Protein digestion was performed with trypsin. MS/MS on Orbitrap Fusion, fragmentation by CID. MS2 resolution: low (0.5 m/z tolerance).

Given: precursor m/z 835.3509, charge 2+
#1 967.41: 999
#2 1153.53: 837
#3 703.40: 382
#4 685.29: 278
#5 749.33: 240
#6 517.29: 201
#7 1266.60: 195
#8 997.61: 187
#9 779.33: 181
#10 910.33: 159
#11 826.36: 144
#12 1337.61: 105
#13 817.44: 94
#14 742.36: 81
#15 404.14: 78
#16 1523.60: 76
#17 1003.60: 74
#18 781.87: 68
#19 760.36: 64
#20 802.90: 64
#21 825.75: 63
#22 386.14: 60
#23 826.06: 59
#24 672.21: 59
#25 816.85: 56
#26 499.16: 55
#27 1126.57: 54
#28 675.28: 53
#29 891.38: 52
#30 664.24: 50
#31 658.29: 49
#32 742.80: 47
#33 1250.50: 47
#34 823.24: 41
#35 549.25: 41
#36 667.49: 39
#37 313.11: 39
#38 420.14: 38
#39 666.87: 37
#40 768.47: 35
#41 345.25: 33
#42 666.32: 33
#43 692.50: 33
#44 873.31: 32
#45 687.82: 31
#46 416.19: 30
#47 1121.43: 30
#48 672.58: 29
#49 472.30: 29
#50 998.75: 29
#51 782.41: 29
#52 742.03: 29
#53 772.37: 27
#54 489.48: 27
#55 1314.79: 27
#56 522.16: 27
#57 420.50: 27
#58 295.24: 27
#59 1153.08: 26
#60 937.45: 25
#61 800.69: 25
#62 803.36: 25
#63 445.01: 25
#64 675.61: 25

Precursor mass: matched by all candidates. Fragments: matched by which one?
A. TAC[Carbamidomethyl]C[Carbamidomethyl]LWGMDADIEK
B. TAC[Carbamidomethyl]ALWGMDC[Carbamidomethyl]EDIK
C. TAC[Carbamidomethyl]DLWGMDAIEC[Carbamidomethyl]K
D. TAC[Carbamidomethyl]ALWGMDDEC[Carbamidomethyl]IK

(D)
Count the b and y ions that match: 3 for A, 14 for B, 5 for C and 18 for D.

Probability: 0.99
Peaks accounted for: y3 +C[Carbamidomethyl]IK (420.14) | y4 +E (549.25) | y5 +D (664.24) | y6 +D (779.33) | y7 +M (910.33) | y8 +G (967.41) | y9 +W (1153.53) | y10 +L (1266.60) | y11 +A (1337.61) | y12^2 +C[Carbamidomethyl] (749.33) | b4 (404.14) | b5 +L (517.29) | b6 +W (703.40) | b7 +G (760.36) | b8 +M (891.38) | b10 +DD (1121.43) | b11 +E (1250.50) | b13 +C[Carbamidomethyl]I (1523.60) | b4-H2O (386.14) | b6-H2O (685.29) | b7-H2O (742.36) | b8-H2O (873.31) | a6 (675.28) | prec-H2O^2 (826.36)